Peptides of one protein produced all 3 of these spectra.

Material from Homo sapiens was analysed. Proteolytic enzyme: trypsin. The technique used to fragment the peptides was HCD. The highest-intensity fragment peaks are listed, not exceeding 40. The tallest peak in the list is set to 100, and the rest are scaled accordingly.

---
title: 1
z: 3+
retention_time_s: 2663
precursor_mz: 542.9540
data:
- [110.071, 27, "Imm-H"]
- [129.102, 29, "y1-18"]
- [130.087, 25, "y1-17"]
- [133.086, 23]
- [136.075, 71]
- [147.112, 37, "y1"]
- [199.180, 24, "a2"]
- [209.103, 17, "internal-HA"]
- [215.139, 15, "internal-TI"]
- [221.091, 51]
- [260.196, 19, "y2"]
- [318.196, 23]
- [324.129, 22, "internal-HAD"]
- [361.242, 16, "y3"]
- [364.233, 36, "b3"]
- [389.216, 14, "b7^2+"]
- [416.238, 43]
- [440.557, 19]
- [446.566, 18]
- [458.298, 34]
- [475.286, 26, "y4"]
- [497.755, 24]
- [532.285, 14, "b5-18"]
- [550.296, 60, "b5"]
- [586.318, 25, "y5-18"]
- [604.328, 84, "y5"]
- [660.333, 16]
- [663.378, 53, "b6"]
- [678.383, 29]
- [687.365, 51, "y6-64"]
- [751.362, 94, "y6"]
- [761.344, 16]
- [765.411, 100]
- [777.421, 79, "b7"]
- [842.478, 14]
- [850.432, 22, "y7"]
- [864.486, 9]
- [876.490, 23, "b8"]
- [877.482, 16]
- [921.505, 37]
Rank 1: LIHADINVM(ox)ENTIK
Confidence: near certain

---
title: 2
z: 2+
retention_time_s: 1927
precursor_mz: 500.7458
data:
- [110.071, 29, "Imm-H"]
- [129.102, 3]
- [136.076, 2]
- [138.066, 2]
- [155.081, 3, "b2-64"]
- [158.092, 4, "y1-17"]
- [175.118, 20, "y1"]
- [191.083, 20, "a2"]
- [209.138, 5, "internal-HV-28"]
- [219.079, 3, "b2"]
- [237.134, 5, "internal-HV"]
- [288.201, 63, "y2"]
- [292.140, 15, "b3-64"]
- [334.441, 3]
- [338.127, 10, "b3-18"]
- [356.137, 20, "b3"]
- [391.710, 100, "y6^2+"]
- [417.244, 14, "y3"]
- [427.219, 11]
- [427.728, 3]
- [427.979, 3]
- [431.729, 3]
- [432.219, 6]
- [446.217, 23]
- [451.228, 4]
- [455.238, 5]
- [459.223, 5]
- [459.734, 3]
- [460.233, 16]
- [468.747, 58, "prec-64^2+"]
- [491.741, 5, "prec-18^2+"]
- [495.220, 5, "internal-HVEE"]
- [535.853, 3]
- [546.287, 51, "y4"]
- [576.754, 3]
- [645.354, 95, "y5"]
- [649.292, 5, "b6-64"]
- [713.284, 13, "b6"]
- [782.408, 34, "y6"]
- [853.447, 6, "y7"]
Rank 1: M(ox)AHVEELR
Confidence: near certain

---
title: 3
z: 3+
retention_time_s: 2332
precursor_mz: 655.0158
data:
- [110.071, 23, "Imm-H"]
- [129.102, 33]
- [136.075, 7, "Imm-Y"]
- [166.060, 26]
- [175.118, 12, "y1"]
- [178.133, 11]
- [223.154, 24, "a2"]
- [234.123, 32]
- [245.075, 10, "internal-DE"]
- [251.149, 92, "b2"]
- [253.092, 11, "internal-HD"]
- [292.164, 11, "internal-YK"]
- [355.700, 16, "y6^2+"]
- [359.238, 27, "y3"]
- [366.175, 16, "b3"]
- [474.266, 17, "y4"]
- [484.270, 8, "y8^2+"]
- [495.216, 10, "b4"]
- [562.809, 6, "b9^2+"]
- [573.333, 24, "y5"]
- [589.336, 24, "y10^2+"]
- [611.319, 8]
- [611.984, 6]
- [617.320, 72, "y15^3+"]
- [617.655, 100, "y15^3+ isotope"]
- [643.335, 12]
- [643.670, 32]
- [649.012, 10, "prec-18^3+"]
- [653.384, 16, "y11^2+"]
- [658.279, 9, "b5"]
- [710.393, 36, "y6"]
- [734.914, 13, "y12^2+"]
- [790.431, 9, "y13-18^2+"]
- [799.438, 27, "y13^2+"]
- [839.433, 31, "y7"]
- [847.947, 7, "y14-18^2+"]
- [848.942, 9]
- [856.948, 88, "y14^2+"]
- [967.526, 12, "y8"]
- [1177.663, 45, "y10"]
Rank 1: LHDEYKPLKEHVDALR
Confidence: near certain

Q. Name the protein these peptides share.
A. Zinc finger C4H2 domain-containing protein (ZC4H2, Q9NQZ6).

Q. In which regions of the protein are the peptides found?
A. MAHVEELR (60-67), LIHADINVMENTIK (68-81), LHDEYKPLKEHVDALR (97-112).

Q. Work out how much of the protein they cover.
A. Residue count: 38 covered of 224 total (17%).